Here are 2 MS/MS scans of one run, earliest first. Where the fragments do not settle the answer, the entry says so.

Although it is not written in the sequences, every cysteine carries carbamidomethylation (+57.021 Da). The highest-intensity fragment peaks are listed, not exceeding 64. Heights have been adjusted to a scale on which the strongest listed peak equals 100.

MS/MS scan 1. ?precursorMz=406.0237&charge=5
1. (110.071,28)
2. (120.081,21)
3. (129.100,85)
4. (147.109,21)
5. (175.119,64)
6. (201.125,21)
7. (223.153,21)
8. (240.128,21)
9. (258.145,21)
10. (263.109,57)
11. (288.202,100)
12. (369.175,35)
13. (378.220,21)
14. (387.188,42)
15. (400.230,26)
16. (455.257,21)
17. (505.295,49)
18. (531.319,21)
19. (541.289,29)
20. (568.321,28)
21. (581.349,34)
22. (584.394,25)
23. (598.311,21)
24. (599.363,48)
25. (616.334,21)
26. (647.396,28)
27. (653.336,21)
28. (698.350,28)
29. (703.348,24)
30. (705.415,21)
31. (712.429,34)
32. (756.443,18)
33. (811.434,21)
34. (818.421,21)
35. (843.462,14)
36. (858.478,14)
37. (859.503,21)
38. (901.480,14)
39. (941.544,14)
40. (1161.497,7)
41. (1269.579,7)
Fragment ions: -
Peptide call: no peptide assigned

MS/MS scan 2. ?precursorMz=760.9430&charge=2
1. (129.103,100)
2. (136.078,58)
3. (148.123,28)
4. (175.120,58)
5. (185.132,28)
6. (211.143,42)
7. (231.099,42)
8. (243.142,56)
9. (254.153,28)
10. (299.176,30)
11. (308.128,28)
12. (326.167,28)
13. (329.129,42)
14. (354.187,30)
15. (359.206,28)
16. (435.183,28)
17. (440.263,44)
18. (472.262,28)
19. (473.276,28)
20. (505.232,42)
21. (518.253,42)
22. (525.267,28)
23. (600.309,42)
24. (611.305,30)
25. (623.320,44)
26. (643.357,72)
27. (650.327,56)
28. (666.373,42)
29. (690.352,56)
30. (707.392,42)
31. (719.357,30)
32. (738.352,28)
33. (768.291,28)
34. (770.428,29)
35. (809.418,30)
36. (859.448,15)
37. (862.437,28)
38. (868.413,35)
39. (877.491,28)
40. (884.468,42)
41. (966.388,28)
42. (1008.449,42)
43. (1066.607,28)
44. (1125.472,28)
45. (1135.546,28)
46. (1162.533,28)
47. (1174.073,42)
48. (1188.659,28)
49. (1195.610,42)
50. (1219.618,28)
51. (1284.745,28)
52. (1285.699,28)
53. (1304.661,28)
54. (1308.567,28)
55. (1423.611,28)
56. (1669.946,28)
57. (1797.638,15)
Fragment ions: -
Peptide call: no confident match

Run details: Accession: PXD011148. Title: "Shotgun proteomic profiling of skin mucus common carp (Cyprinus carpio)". The sample was taken from Cyprinus carpio. The study examines how common carp skin mucus proteins change after exposure to the ciliate parasite Ichthyophthirius multifiliis. Fish were exposed by cohabitation with naturally infected gourami, and their skin mucus was sampled at 1 and 9 days post-exposure, alongside non-exposed controls (3 fish per group). Conditions of this sample: material: skin mucus; treatment: Ichthyophthirius multifiliis exposure by cohabitation; time: 9 days post-exposure; group: exposed 9 days. Proteins were proteolysed with trypsin. Data acquired on TripleTOF 5600.